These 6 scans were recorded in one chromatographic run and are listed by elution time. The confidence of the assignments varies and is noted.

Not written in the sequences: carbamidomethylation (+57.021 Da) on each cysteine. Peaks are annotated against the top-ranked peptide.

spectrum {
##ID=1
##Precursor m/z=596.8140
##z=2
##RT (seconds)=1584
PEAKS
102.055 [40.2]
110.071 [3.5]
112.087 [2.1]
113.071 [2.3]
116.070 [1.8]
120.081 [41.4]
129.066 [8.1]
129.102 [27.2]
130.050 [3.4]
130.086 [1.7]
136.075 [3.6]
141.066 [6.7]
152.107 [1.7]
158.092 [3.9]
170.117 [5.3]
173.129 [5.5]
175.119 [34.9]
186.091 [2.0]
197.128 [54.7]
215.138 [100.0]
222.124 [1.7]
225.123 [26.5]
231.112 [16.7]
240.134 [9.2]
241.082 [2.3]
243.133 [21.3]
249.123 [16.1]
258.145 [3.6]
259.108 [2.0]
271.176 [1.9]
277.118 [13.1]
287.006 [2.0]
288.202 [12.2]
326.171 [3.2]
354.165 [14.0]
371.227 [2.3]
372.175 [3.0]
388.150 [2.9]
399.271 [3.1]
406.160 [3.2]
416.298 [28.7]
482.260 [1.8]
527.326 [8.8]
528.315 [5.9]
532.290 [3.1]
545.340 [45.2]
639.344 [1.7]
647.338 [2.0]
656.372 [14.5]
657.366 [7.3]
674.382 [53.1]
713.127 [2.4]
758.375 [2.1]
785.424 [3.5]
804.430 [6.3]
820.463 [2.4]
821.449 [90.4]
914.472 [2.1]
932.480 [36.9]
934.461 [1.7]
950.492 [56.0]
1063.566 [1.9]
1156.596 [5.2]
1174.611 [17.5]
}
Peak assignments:
- 175.119: y1 +R
- 288.202: y2 +L
- 416.298: y3 +K
- 545.340: y4 +E
- 674.382: y5 +E
- 821.449: y6 +F
- 950.492: y7 +E
- 532.290: y8(2+) +L
- 243.133: b2 +EL
- 372.175: b3 +E
- 158.092: y1-NH3
- 271.176: y2-NH3
- 399.271: y3-NH3
- 527.326: y4-H2O
- 528.315: y4-NH3
- 656.372: y5-H2O
- 804.430: y6-NH3
- 932.480: y7-H2O
- 225.123: b2-H2O
- 354.165: b3-H2O
- 102.055: a1
- 215.138: a2
- 240.134: int. EK-H2O
- 249.123: int. EF-CO
- 258.145: int. EK
- 259.108: int. EF-H2O
- 277.118: int. EF
- 371.227: int. EKL
- 388.150: int. EFE-H2O
- 406.160: int. EFE
- 112.087: immonium R-NH3
- 120.081: immonium F
Interpretation: ELEFEEKLR
Certainty: 99%
Runners-up: none
Species: Pseudomonas aeruginosa
Precursor neutral mass: 1191.613 Da

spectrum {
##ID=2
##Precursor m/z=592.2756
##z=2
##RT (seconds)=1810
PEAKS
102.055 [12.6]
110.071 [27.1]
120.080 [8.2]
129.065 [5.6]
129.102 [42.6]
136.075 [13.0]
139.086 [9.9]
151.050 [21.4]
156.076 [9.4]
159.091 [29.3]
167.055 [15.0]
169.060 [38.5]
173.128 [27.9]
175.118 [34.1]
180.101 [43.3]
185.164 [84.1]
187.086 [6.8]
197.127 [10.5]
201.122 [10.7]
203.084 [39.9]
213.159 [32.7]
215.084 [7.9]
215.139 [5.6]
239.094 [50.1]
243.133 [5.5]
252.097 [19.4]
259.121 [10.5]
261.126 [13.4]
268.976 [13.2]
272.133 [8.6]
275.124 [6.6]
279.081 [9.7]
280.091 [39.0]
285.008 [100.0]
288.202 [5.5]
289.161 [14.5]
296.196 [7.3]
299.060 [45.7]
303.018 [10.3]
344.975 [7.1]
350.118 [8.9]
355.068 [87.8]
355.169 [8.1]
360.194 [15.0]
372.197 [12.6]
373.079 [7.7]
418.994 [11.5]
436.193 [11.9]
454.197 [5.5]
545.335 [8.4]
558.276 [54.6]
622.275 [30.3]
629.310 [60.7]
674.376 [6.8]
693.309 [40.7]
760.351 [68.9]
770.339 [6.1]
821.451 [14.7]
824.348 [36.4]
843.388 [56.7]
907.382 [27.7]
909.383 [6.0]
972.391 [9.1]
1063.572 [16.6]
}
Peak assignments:
- 175.118: y1 +R
- 289.161: y2 +N
- 436.193: y3 +M[+15.9949]
- 622.275: y4 +W
- 693.309: y5 +A
- 824.348: y6 +M
- 213.159: b2 +VL
- 360.194: b3 +M[+15.9949]
- 272.133: y2-NH3
- 372.197: y3-CH4SO
- 558.276: y4-CH4SO
- 629.310: y5-CH4SO
- 760.351: y6-CH4SO
- 907.382: y7-CH4SO
- 296.196: b3-CH4SO
- 185.164: a2
- 350.118: int. M[+15.9949]MA
- 159.091: immonium W
Interpretation: VLM[+15.9949]MAWM[+15.9949]NR
Certainty: 98%
Runners-up: none
Species: Pseudomonas aeruginosa
Precursor neutral mass: 1182.537 Da

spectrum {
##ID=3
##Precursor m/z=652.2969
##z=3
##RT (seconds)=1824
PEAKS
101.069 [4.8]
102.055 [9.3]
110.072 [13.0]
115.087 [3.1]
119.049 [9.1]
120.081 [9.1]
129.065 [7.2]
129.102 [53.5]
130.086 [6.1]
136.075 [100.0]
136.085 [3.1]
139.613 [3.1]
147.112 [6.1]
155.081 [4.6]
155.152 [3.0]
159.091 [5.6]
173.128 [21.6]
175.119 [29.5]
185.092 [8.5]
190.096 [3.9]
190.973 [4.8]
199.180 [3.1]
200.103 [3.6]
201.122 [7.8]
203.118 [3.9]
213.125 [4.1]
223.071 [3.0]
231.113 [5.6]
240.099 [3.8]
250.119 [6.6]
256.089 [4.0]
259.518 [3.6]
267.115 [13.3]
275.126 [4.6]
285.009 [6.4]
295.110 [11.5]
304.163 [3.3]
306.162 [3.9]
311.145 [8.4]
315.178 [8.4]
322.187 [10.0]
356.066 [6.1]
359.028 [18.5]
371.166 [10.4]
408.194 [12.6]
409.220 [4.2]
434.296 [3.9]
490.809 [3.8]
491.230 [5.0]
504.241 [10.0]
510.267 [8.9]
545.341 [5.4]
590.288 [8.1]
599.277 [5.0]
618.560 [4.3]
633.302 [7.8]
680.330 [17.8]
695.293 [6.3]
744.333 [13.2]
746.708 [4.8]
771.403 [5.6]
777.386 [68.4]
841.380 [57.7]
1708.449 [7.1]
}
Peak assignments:
- 175.119: y1 +R
- 409.220: y3 +AY
- 510.267: y4 +T
- 744.333: y6 +SM[+15.9949]
- 841.380: y7 +P
- 295.110: b2 +M[+15.9949]F
- 408.194: b3 +I
- 680.330: y6-CH4SO
- 777.386: y7-CH4SO
- 231.113: b2-CH4SO
- 491.230: b4-H2O
- 267.115: a2
- 200.103: int. GAA
- 102.055: immonium E
- 120.081: immonium F
- 136.075: immonium Y
Interpretation: M[+15.9949]FITEGAANYPSM[+15.9949]TAYR
Certainty: 90%
Runners-up: none
Species: Pseudomonas aeruginosa
Precursor neutral mass: 1953.869 Da

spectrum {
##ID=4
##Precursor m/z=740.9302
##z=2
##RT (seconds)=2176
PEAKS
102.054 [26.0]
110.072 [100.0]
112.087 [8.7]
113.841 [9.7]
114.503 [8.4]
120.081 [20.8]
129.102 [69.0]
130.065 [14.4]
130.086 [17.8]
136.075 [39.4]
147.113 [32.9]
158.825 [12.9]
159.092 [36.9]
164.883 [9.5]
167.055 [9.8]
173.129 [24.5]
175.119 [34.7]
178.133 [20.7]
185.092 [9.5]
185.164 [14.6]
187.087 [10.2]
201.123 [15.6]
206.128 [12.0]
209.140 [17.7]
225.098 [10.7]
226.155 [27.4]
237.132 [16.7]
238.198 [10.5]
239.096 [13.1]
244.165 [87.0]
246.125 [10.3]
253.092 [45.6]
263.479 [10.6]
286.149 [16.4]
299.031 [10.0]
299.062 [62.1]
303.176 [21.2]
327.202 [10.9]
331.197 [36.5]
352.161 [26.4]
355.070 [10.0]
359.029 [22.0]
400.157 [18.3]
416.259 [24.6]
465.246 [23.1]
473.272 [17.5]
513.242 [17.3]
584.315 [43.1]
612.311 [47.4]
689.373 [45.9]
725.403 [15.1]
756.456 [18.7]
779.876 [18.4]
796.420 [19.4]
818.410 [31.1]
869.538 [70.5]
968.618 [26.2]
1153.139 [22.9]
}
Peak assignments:
- 147.113: y1 +K
- 244.165: y2 +P
- 331.197: y3 +S
- 473.272: y5 +AA
- 756.456: y8 +IAV
- 869.538: y9 +I
- 968.618: y10 +V
- 513.242: b4
- 612.311: b5 +V
- 725.403: b6 +I
- 129.102: y1-H2O
- 130.086: y1-NH3
- 226.155: y2-H2O
- 584.315: a5
- 352.161: int. DHV
- 400.157: int. FDH
- 465.246: int. DHVI
- 110.072: immonium H
- 120.081: immonium F
Interpretation: LFDHVIIAVAASPK
Certainty: 99%
Runners-up: none
Species: Pseudomonas aeruginosa
Precursor neutral mass: 1479.846 Da

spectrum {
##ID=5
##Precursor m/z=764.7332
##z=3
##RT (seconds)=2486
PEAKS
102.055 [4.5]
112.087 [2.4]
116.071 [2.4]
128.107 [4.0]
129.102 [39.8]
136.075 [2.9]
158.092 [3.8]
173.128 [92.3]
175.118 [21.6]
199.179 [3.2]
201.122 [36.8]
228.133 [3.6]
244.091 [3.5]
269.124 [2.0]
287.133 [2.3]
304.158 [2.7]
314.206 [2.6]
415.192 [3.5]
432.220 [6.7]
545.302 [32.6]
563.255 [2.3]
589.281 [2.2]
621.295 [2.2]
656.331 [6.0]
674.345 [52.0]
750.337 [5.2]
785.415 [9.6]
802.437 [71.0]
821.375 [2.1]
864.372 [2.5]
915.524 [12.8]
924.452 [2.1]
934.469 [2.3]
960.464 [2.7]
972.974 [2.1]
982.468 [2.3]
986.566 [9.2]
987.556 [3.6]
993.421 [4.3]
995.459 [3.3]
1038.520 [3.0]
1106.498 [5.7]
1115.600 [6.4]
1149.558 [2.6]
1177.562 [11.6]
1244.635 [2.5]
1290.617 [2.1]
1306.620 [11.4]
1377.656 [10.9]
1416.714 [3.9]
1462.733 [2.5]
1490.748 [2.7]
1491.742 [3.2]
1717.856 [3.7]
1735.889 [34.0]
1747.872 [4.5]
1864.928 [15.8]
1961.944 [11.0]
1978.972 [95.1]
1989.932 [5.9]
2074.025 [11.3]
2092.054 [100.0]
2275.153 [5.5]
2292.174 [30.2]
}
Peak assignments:
- 175.118: y1 +R
- 304.158: y2 +E
- 432.220: y3 +Q
- 545.302: y4 +L
- 674.345: y5 +E
- 802.437: y6 +K
- 915.524: y7 +I
- 986.566: y8 +A
- 1115.600: y9 +E
- 1244.635: y10 +E
- 1416.714: y12 +AT
- 1735.889: y14 +YR
- 1864.928: y15 +E
- 1978.972: y16 +N
- 2092.054: y17 +I
- 201.122: b2 +SL
- 314.206: b3 +I
- 1306.620: b11
- 1377.656: b12 +A
- 1490.748: b13 +I
- 1747.872: b15 +KE
- 158.092: y1-NH3
- 287.133: y2-NH3
- 415.192: y3-NH3
- 656.331: y5-H2O
- 785.415: y6-NH3
- 924.452: y15-NH3(2+)
- 1961.944: y16-NH3
- 2074.025: y17-H2O
- 173.128: a2
- 2292.174: parent
- 228.133: int. IN
- 244.091: int. NE
- 563.255: int. NEYR
- 102.055: immonium E
- 112.087: immonium R-NH3
- 136.075: immonium Y
- 1491.742: b13 M+1
Interpretation: SLINEYRATEEAIKELQER
Certainty: 99%
Runners-up: none
Species: Pseudomonas aeruginosa
Precursor neutral mass: 2291.178 Da

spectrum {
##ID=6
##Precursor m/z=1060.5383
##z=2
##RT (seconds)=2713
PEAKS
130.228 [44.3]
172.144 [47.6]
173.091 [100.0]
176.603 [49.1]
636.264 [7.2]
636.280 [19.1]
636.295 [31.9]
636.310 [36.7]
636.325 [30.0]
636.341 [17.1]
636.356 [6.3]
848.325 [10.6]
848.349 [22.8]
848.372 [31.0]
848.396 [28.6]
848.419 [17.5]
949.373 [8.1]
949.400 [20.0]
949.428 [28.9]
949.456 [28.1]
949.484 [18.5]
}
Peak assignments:
- 636.310: y5
- 848.396: y7 +PD
- 949.428: y8 +T
- 173.091: b2 +TA
Interpretation: TAVAAADVVM[+15.9949]ILTPDEFQGR
Certainty: 60%
Runners-up: none
Precursor neutral mass: 2119.062 Da

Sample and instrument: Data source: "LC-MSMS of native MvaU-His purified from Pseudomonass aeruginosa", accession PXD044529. Origin (species): Pseudomonas aeruginosa PAO1. Cleaved with trypsin. The instrument was Q Exactive.